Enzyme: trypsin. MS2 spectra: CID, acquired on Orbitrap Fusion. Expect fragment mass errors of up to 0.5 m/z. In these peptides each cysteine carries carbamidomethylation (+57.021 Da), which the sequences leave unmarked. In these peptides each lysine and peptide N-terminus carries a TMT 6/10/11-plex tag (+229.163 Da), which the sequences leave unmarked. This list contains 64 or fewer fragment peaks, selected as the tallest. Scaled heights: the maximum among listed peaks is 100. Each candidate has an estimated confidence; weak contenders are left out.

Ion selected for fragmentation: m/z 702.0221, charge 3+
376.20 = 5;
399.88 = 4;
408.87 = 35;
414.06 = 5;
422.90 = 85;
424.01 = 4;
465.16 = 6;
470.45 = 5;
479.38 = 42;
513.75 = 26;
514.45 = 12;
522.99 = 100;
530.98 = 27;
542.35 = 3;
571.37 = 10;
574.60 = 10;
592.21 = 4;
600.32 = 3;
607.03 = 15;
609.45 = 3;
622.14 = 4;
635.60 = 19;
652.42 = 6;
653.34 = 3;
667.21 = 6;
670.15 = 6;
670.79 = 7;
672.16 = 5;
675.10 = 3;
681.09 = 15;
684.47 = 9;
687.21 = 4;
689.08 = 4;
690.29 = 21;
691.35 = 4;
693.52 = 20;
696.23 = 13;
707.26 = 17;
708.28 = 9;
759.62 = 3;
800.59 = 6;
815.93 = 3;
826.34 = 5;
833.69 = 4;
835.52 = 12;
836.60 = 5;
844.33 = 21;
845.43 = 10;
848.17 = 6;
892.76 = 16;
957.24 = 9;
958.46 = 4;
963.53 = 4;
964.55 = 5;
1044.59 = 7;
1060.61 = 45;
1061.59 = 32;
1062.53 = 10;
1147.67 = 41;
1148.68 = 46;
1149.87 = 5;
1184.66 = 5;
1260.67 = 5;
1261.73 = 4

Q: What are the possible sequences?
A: CTTDHISPAGPWLTYR
Certainty: confident, 99%
Competing matches: nothing close

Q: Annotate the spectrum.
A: y6 at 835.52, y7 at 892.76, y8 at 963.53, y9 at 1060.61, y9(2+) at 530.98, y10 at 1147.67, y10(2+) at 574.60, y11 at 1260.67, b3 at 592.21, b4 at 707.26, b5 at 844.33, b5(2+) at 422.90, b6(2+) at 479.38, b7 at 1044.59, b7(2+) at 522.99, b8(2+) at 571.37, b9(2+) at 607.03, b10(2+) at 635.60, b13(2+) at 833.69, b5-18 at 826.34, precursor-18(3+) at 696.23, b4 13C at 708.28, y6 13C at 836.60, b5 13C at 845.43, y9 13C at 1061.59, y11 13C at 1261.73

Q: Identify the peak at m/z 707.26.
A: The ion observed at m/z 707.26 is b4. It represents the first 4 residues (CTTD), charge 1+.

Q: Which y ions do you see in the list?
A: y6, y7, y8, y9, y10 and y11.